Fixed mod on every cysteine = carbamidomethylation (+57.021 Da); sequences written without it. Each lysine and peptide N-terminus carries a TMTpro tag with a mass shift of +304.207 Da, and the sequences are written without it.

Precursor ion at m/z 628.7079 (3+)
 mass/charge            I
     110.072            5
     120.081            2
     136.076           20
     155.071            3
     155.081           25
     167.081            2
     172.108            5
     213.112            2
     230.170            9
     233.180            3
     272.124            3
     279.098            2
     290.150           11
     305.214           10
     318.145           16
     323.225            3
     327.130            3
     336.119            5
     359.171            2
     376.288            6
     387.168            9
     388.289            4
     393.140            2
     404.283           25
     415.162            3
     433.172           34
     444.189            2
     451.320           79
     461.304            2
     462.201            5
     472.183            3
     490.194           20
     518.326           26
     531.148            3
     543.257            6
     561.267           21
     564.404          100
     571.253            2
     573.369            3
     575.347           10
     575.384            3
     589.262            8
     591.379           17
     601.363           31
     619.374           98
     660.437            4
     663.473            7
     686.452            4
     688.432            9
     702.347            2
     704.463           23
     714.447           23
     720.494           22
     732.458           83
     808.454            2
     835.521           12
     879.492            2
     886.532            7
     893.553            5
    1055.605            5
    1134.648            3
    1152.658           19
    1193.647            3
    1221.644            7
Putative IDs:
  VNTIPGYDGVIK [very strong, 99%]
Modifications: only the fixed ones; Calculated monoisotopic mass: 1883.1013 Da; Error: +0.3 ppm; Protein match: Propionyl-CoA carboxylase alpha chain, mitochondrial-like (LOC103048540, A0A9F2R0H1); Taxon: Python bivittatus; Stretches of unproven order: none
Matched peaks: 451.320 [y1]; 564.404 [y2]; 663.473 [y3]; 720.494 [y4]; 835.521 [y5]; 1055.605 [y7]; 1152.658 [y8]; 404.283 [b1]; 518.326 [b2]; 619.374 [b3]; 732.458 [b4]; 886.532 [b6]; 1221.644 [b9]; 1134.648 [y8-H2O]; 601.363 [b3-H2O]; 714.447 [b4-H2O]; 376.288 [a1]; 591.379 [a3]; 704.463 [a4]; 1193.647 [a9]; 155.081 [internal PG]; 272.124 [internal DGV]; 279.098 [internal YD]; 318.145 [internal PGY]; 336.119 [internal GYD]; 393.140 [internal GYDG]; 433.172 [internal PGYD]; 490.194 [internal PGYDG]; 589.262 [internal PGYDGV]; 136.076 [imm Y]; 305.214 [intact tag]

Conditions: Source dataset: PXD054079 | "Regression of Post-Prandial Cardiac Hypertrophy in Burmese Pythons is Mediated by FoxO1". Biological source: Python bivittatus. Conditions of this sample: material: heart ventricle tissue; mixed: pooled feeding timepoints (TMT multiplex). Protease for the digest: trypsin. Acquired on Q Exactive HF-X. The software merged each recognised isotope cluster into one peak at charge 1.